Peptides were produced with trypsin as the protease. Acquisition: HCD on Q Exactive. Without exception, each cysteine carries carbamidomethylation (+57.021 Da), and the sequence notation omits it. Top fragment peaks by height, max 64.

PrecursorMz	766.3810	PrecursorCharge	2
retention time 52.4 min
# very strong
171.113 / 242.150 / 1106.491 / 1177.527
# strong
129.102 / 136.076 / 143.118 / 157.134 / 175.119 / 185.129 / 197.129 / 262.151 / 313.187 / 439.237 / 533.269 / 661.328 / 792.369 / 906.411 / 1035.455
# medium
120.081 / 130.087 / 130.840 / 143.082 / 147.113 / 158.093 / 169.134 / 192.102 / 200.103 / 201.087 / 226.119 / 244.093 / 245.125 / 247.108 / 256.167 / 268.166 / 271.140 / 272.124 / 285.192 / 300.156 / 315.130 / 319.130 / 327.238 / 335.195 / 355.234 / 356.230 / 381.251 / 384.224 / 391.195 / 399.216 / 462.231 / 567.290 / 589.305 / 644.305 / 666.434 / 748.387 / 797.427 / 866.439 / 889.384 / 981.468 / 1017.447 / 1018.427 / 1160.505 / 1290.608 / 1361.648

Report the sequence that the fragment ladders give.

The 2+ precursor at m/z 766.3810 corresponds to a neutral mass of 1530.747 Da.

Start at 19.018 (water plus a proton) and follow the y series from the C-terminus:
y1 175.119: +156.101 = R
y2 262.151: +87.032 = S
y3 391.195: +129.044 = E
y4 462.231: +71.036 = A
y5 533.269: +71.038 = A
y6 661.328: +128.059 = Q
y7 792.369: +131.041 = M
y8 906.411: +114.042 = N
y9 1035.455: +129.044 = E
y10 1106.491: +71.036 = A
y11 1177.527: +71.036 = A
y12 1290.608: +113.081 = L/I
y13 1361.648: +71.040 = A
End of the y ladder to MH+: 170.11 = a gap that may be A + V, or G + L/I (this step gives no order)

Series: b; read from: N-terminus; start: a proton (1.007):
b2 171.113: +170.106 = a gap that may be A + V, or G + L/I (this step gives no order)
b3 242.150: +71.037 = A
b4 355.234: +113.084 = L/I

Reading, N- to C-terminus: [gap 170.106]ALAAENMQAAESR (unresolved stretches are given as masses). Any L could be I.

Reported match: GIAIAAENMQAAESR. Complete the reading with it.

170.106 Da is GI, whose residues add up to 170.106.
Whole peptide: calculated 1530.746 Da, measured 1530.747.

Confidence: near certain
Peak assignments: b3 (242.150) | y11 (1177.527) | b2 (171.113) | y10 (1106.491) | a2 (143.118) | y2 (262.151) | y8 (906.411) | y9 (1035.455) | y1 (175.119) | int(IA-CO) (157.134) | int(IA) (185.129) | y5 (533.269) | y6 (661.328) | y7 (792.369) | y4 (462.231) | y12 (1290.608) | y3 (391.195) | a4 (327.238) | int(AIA) (256.167) | int(AA) (143.082) | y1-NH3 (158.093) | y2-NH3 (245.125) | y11-NH3 (1160.505) | b4 (355.234) | int(AE) (201.087) | y6-NH3 (644.305) | int(QA) (200.103) | y9-NH3 (1018.427) | int(AEN) (315.130) | y13 (1361.648) | int(QAA) (271.140) | int(EN) (244.093) | y9-H2O (1017.447) | int(AAE) (272.124) | y8-NH3 (889.384)